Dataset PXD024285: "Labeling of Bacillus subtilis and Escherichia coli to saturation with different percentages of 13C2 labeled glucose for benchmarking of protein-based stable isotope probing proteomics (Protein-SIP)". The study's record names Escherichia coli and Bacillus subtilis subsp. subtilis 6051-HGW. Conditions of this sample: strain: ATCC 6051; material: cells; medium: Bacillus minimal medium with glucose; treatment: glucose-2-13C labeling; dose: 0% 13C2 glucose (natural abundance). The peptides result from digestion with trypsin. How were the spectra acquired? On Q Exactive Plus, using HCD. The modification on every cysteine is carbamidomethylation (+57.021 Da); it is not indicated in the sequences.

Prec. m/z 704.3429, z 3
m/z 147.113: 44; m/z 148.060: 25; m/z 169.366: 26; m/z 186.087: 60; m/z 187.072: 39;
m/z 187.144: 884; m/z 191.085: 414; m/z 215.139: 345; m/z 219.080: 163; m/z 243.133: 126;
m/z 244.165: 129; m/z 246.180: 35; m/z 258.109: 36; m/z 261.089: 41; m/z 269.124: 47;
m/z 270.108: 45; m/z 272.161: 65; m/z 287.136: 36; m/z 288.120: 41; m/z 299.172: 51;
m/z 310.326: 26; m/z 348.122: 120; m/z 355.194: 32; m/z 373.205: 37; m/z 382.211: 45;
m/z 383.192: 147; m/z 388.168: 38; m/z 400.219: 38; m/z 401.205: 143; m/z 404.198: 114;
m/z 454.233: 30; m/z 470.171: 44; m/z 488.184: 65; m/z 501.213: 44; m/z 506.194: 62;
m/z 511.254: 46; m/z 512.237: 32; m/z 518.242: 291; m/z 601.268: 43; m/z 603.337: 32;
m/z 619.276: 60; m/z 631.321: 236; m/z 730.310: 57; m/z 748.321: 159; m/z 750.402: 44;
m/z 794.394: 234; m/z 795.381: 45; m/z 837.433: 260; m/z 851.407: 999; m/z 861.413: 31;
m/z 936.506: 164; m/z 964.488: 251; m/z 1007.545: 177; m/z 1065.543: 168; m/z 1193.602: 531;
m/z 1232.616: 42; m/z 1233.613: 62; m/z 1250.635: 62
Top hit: SMESAIEIGQTLGYINCPK
Confidence: 99%
Modified residues: only the fixed ones
Formula: C90H147N23O31S2
Calculated monoisotopic mass: 2110.0075 Da
Precursor error: -0.3 ppm
Matched intensity: 64%
Bonds covered: 16 of 18
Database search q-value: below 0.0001
Protein: Ribonuclease J1 (rnjA, Q45493)
Protein positions: 258-276
Protein's organism: Bacillus subtilis
Precursor neutral mass: 2110.007 Da
Annotation: 851.41 -> y7, 1193.60 -> y10, 191.09 -> a2, 518.24 -> y4, 964.49 -> y8, 631.32 -> y5, 794.39 -> y6, 1065.54 -> y9, 219.08 -> b2, 748.32 -> b7, 244.17 -> y2, 243.13 -> IE internal, 348.12 -> b3, 404.20 -> y3, 488.18 -> b5-H2O, 1233.61 -> y11-NH3, 506.19 -> b5, 1250.64 -> y11, 619.28 -> b6, 186.09 -> GQ internal, 730.31 -> b7-H2O, 299.17 -> IGQ internal, 269.12 -> GQT-H2O internal, 270.11 -> ESA-H2O internal, 501.21 -> y4-NH3, 147.11 -> y1, 601.27 -> b6-H2O, 1232.62 -> y11-H2O, 288.12 -> ESA internal, 261.09 -> ME internal, 400.22 -> IGQT internal, 388.17 -> INC internal, 287.14 -> GQT internal, 861.41 -> b8
Likely interfering peptide: TLGEAVSFVEEVK [z=2] - 215.14 -> b2, 246.18 -> y2, 272.16 -> b3, 401.21 -> b4, 603.34 -> y5, 750.40 -> y6, 837.43 -> y7, 936.51 -> y8, 1007.55 -> y9